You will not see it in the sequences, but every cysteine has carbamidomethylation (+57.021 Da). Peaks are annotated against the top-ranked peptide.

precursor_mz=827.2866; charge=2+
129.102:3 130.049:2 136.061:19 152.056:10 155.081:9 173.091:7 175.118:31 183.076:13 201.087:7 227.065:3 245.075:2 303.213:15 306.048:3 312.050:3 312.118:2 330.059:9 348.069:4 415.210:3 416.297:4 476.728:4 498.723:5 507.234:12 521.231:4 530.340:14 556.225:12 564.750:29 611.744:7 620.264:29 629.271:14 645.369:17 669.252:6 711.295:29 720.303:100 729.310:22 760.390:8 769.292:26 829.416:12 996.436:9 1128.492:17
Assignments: {"173.091": "a_2", "175.118": "y_1", "183.076": "b_2-H2O", "201.087": "b_2", "303.213": "y_2", "312.118": "b_3-H2O", "415.210": "y_7-H3PO4 2+", "416.297": "y_3", "530.340": "y_4", "556.225": "y_9-H3PO4 2+", "645.369": "y_5", "760.390": "y_6", "829.416": "y_7-H3PO4"}
Candidate peptides:
1. EAEDS(+79.97)DS(+79.97)DDNIKR - 0.99
Modifications: phosphorylation on S5 and phosphorylation on S7
Molecular formula: C57H94N18O35P2
Calculated monoisotopic mass: 1652.5604 Da
Explained intensity: 28%
Backbone bonds with an ion: 7 of 12
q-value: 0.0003
Source protein: Protein IWS1 homolog (IWS1, Q96ST2)
Protein positions: 507-519
Neutral mass: 1652.559 Da
Stretches of unproven order: E1-A2, E3-S7

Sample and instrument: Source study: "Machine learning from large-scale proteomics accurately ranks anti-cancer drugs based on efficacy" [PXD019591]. Biological source: Homo sapiens. Proteomic and phosphoproteomic profiling of a panel of AML, esophageal and hepatocellular carcinoma cell lines, each grown in three independent cultures, to train a machine learning model that ranks anti-cancer drugs by efficacy. Runs are basal profiles without drug treatment. Sample details: material: cancer cell line. Protein cleavage by trypsin. Acquired on Q Exactive Plus.